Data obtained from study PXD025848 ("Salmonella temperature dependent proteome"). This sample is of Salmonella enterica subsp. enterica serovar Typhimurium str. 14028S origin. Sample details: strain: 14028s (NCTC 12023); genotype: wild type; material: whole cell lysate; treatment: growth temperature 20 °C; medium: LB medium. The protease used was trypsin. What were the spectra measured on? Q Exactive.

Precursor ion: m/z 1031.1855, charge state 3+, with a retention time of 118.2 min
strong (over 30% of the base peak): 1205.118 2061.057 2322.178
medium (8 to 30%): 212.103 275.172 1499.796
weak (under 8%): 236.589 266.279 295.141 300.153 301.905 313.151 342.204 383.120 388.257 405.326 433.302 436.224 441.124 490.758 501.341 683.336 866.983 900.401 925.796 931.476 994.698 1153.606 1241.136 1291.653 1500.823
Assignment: LADPNTASPYASYLQYGHIANIDDIIAGK [90%]
PTMs: none
Elemental formula: C139H211N35O45
Error: +1.6 ppm
Intensity explained: 64%
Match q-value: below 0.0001
Assigned peaks:
- 2322.178: y21
- 1205.118: y22^2
- 275.172: y3
- 212.103: int(PN)
- 1499.796: y14
- 931.476: y26^3
- 501.341: y5
- 683.336: b7
- 388.257: y4
- 300.153: b3
- 313.151: int(PNT)
- 342.204: int(DII)
- 295.141: int(PNT-H2O)